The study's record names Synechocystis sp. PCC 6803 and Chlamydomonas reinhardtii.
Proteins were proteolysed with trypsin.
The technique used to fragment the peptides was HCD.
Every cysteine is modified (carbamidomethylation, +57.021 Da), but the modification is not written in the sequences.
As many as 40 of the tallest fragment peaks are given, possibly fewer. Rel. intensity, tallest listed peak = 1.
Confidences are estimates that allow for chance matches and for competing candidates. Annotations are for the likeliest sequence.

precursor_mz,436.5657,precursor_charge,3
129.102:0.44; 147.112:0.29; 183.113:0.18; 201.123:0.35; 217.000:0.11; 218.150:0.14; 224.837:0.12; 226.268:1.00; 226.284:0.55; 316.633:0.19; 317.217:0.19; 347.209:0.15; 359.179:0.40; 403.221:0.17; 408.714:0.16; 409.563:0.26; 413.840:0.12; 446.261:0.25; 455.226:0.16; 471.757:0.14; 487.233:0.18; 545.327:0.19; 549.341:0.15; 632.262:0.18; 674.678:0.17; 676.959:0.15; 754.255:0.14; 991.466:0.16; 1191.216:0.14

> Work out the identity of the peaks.
129.102 is y1-H2O | 147.112 is y1 | 201.123 is a2 | 218.150 is y2 | 316.633 is b5-H2O^2+ | 317.217 is y3 | 446.261 is y4 | 471.757 is y8^2+ | 487.233 is b8-H2O^2+ | 545.327 is y5 | 632.262 is b5-H2O | 991.466 is b8

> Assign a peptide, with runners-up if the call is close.
EVHHM(ox)LVEVAK
P(correct): 0.99
Could also be: none

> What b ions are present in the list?
b8.

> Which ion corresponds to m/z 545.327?
m/z 545.327 is assigned as y5, that is, the last 5 residues (VEVAK), charge 1+.